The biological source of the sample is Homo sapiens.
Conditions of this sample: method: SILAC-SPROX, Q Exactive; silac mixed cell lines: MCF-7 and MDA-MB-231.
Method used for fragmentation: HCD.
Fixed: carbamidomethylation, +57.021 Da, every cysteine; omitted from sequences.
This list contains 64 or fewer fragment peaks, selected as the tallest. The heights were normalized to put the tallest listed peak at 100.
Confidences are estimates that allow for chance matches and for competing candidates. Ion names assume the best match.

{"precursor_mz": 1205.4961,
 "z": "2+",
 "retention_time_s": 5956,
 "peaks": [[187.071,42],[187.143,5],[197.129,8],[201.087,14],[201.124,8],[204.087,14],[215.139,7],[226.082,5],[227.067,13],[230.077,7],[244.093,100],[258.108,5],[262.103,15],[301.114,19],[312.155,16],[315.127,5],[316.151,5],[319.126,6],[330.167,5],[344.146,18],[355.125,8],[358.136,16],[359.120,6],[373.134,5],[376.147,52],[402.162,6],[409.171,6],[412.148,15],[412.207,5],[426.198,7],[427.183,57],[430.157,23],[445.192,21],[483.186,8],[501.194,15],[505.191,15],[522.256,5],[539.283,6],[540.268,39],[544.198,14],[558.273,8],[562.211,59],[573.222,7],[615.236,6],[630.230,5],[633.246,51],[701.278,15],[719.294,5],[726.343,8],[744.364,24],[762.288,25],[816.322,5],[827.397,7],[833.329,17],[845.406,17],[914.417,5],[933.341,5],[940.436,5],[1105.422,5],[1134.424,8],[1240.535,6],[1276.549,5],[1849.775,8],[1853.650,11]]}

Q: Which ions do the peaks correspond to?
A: 262.10 (y2 +EN) | 319.13 (y3 +G) | 376.15 (y4 +G) | 505.19 (y5 +E) | 562.21 (y6 +G) | 633.25 (y7 +A) | 762.29 (y8 +E) | 833.33 (y9 +A) | 1134.42 (y12 +GDE) | 344.15 (b3 +DN[+0.9840]L) | 445.19 (b4 +T) | 558.27 (b5 +L) | 744.36 (b6 +W) | 845.41 (b7 +T) | 1276.55 (b11) | 244.09 (y2-H2O) | 301.11 (y3-H2O) | 358.14 (y4-H2O) | 359.12 (y4-NH3) | 544.20 (y6-H2O) | 615.24 (y7-H2O) | 427.18 (b4-H2O) | 540.27 (b5-H2O) | 726.34 (b6-H2O) | 827.40 (b7-H2O) | 914.42 (b8-H2O) | 316.15 (a3) | 187.07 (internal GE) | 187.14 (internal LT-CO) | 197.13 (internal LT-H2O) | 201.09 (internal EA) | 215.14 (internal LT) | 258.11 (internal EAG) | 312.16 (internal N[+0.9840]LT-H2O) | 330.17 (internal N[+0.9840]LT) | 373.13 (internal GDEA) | 402.16 (internal DTQG) | 430.16 (internal QGDE)

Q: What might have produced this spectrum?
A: DN[+0.9840]LTLWTSDTQGDEAEAGEGGEN
Posterior probability: 0.99